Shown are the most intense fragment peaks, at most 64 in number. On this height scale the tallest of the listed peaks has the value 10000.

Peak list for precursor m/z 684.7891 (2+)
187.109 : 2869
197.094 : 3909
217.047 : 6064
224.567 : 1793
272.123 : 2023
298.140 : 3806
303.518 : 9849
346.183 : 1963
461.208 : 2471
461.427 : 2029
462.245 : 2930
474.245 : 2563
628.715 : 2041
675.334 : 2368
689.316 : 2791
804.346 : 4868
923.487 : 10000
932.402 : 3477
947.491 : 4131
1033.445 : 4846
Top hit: STM[+15.9949]TQDDIDNGR (very high)
Mods: oxidation on M3; Formula: C51H85N17O25S; Theoretical neutral mass: 1367.5623 Da; Precursor mass error: +1.0 ppm; Intensity explained: 29%; Bond coverage: 6 of 11; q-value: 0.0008
Fragment matches: 272.12: b3-CH4SO, 346.18: y3, 461.21: y4, 689.32: y6, 804.35: y7, 932.40: y8, 1033.45: y9

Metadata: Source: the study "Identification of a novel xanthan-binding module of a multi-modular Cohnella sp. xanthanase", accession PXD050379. The sample was taken from Cohnella sp. A xanthan-degrading Cohnella sp. isolate from spoiled food thickener was grown on LB, glucose mineral medium or xanthan mineral medium. Culture supernatant secretomes (three biological replicates per medium) were compared by label-free proteomics to find xanthan-induced enzymes, leading to the xanthanase CspXan9 and its novel CBM66 xanthan-binding module. Culture supernatants in LDS buffer, short NuPAGE run, in-gel trypsin digestion; nanoLC C18 110 min gradient on Q Exactive HF-X, positive DDA HCD; MaxQuant LFQ. Experimental condition: strain: 56 VKM B-36720; genome: JAZDQE000000000; material: culture supernatant (secretome); extract: in-gel tryptic digest. Proteins were cut into peptides with trypsin. MS/MS fragmentation: HCD.